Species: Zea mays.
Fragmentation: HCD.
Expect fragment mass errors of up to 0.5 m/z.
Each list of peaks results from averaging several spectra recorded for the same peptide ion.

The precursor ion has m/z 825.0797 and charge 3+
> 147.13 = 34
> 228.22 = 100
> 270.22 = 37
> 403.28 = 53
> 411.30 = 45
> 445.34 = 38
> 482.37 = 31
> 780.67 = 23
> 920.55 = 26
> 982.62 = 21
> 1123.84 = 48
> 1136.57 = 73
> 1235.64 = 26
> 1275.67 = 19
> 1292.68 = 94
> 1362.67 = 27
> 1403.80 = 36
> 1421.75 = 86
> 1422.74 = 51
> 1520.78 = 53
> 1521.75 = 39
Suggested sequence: LNPLSW(ox)LLVEGVESEDHTYQK
Probability: 90%
Lower-ranked matches: n/a
PTMs: oxidation on W6; Monoisotopic mass: 2472.2173 Da; Bonds covered: 9 of 20; Order taken from the database: L1-N2, P3-L8, E13-S14, E15-H17, T18-Q20
Marked peaks:
y1 147.13
y4++ 270.22
y7 920.55
y9 1136.57
y10 1235.64
y11 1292.68
y12 1421.75
y13 1520.78
y19++ 1123.84
b2 228.22
y11-NH3 1275.67
y12 M+1 1422.74
y13 M+1 1521.75